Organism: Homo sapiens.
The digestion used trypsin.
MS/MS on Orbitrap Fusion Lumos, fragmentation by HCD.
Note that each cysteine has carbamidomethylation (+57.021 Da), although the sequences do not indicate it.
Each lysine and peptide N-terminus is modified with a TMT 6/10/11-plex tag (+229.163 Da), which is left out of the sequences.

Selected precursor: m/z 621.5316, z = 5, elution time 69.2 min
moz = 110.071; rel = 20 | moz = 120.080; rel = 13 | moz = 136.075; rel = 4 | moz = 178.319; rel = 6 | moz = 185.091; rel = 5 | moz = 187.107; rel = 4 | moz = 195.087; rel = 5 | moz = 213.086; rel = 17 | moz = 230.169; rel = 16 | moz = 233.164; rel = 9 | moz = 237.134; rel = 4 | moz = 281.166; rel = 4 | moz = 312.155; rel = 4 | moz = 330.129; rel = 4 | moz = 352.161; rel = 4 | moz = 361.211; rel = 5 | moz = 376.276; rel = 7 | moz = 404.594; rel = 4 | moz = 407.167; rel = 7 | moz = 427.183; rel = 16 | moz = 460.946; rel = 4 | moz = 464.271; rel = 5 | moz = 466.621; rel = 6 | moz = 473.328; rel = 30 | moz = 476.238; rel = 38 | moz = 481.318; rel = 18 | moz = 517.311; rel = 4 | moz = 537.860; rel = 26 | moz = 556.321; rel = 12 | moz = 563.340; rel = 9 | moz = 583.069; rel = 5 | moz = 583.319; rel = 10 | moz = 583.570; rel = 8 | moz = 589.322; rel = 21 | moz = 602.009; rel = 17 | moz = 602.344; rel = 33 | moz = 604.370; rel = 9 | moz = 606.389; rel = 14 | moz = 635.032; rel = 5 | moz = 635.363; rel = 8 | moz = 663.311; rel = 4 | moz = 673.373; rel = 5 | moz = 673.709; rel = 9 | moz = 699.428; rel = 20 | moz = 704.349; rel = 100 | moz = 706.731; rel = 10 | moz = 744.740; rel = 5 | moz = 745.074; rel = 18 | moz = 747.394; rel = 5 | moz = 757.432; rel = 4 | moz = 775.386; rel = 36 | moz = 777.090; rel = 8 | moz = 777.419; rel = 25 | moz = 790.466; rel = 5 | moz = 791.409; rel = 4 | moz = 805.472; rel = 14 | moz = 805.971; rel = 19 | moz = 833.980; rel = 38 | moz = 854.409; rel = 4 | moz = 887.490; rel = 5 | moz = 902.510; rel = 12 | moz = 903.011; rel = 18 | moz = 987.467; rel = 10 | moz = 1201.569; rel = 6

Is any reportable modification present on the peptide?
None.

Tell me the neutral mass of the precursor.
In daltons, 3102.622, from (m/z − 1.00728) × 5.

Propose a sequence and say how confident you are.
MDIDAPDVDVHGPDWHLKMPK
Confidence: 0.99

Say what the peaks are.
m/z 110.07: imm H
m/z 185.09: internal-PD-CO
m/z 195.09: internal-HG
m/z 213.09: internal-PD
m/z 230.17: cleaved tag
m/z 237.13: internal-VH
m/z 312.16: internal-PDV
m/z 330.13: internal-DVD
m/z 352.16: internal-DVH
m/z 361.21: b(1)
m/z 376.28: y(1)
m/z 404.59: y(6)(3+)
m/z 407.17: internal-HGPD
m/z 427.18: internal-PDVD
m/z 466.62: y(7)(3+)
m/z 473.33: y(2)
m/z 476.24: b(2)
m/z 481.32: y(4)(2+)
m/z 537.86: y(5)(2+)
m/z 556.32: y(10)(3+)
m/z 589.32: b(3)
m/z 602.01: y(11)(3+)
m/z 602.34: y(11)(3+) M+1
m/z 604.37: y(3)
m/z 606.39: y(6)(2+)
m/z 635.03: y(12)(3+)
m/z 635.36: y(12)(3+) M+1
m/z 663.31: internal-PDVDVH
m/z 673.37: y(13)(3+)
m/z 673.71: y(13)(3+) M+1
m/z 699.43: y(7)(2+)
m/z 704.35: b(4)
m/z 744.74: y(15)(3+)
m/z 747.39: a(5)
m/z 775.39: b(5)
m/z 777.09: y(16)(3+)
m/z 805.47: y(9)(2+)
m/z 805.97: y(9)(2+) M+1
m/z 833.98: y(10)(2+)
m/z 902.51: y(11)(2+)
m/z 903.01: y(11)(2+) M+1
m/z 987.47: b(7)
m/z 1201.57: b(9)

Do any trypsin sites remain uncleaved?
The chain stayed uncut after K18, which makes 1.

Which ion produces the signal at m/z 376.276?
The peak at m/z 376.276 comes from y(1), that is, the last residue (K), charge 1+.